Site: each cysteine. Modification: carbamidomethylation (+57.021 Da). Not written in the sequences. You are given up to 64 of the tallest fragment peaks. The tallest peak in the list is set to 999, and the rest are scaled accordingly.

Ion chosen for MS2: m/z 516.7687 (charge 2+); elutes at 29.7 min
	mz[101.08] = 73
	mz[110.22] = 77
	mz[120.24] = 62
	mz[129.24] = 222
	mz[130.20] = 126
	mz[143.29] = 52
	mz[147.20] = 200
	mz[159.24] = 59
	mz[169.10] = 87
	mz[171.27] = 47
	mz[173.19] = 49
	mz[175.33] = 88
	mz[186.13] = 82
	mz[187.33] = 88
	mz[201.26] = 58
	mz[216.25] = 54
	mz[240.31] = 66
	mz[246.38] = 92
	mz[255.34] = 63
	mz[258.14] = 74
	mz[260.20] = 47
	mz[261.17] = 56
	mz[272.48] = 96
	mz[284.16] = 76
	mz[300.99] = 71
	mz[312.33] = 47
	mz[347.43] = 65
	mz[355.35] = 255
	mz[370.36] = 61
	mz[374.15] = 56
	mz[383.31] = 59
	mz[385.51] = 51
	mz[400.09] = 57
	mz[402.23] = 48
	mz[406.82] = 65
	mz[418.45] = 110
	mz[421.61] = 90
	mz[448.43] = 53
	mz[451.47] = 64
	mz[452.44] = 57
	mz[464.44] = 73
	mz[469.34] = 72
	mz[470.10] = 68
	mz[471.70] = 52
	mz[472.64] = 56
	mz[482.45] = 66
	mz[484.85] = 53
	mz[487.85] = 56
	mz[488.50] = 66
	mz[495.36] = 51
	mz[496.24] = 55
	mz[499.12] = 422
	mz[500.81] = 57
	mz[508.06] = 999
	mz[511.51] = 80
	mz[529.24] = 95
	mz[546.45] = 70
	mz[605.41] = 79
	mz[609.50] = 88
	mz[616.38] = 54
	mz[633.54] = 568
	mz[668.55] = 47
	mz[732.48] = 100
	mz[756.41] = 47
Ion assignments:
y1-H2O 129.24
y1 147.20
b2-NH3 169.10
b2 186.13
y2 246.38
b3-NH3 284.16
y3 347.43
b4-NH3 383.31
y4 418.45
b5-H2O 469.34
p-H2O 2+ 508.06
y5 546.45
y6 633.54
b7-H2O 668.55
y7 732.48
Assignment: QGDVSQATVK
Conf.: very high, 99%
Modified residues: none | Molecular formula: C42H73N13O17 | Error: -1.8 ppm | Explained intensity: 43% | Protein's organism: Mus musculus | Measured neutral mass: 1031.523 Da | Order not shown by the fragments: Q1-G2

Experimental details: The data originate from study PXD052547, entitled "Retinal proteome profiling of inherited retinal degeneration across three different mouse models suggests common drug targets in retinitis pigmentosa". Biological source: Mus musculus. Conditions of this sample: material: retina; genotype: RhoP23H/WT heterozygous; health: retinitis pigmentosa model (autosomal dominant). Protein digestion was performed with trypsin. Note that the data were acquired on Orbitrap Fusion Lumos with HCD fragmentation. Fragment masses are of low resolution, good to about 0.5 m/z.